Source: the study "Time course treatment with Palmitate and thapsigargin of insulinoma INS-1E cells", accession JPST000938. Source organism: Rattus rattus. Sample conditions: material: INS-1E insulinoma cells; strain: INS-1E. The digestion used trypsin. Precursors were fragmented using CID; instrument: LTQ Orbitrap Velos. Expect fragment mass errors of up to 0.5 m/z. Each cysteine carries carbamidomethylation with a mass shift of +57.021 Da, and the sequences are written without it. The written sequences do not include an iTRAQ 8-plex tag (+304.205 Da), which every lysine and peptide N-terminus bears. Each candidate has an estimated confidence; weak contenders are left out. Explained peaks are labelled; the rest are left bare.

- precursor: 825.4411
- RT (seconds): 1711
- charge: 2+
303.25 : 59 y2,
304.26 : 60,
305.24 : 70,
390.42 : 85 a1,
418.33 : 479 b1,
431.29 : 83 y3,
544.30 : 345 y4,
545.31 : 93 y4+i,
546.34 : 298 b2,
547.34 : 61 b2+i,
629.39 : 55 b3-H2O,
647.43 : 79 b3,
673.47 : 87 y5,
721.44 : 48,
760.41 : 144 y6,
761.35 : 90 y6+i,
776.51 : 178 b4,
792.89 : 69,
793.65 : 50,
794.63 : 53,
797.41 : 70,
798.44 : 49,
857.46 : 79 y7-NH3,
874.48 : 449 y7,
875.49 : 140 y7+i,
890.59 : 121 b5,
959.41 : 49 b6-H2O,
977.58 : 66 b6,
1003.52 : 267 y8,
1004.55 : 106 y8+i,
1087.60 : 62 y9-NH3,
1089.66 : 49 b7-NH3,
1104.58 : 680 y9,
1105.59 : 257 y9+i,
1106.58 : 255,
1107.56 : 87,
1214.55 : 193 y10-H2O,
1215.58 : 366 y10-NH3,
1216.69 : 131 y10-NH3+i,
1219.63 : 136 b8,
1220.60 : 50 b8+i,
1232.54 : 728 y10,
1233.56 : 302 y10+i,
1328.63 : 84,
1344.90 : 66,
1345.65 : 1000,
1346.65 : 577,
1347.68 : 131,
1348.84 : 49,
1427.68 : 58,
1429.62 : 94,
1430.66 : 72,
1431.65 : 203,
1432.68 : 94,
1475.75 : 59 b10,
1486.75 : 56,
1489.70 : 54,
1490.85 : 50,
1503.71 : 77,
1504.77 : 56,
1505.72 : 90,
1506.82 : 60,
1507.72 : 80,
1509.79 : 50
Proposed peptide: LQTENSELQQR - 99%
Mods: only the fixed ones; Molecular formula: C61[13C]7H116N21[15N]O25; Matched intensity: 63%; Bond coverage: 10 of 10; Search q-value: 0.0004; Source protein: General vesicular transport factor p115 (Uso1, P41542); Location: 811-821; Measured neutral mass: 1648.868 Da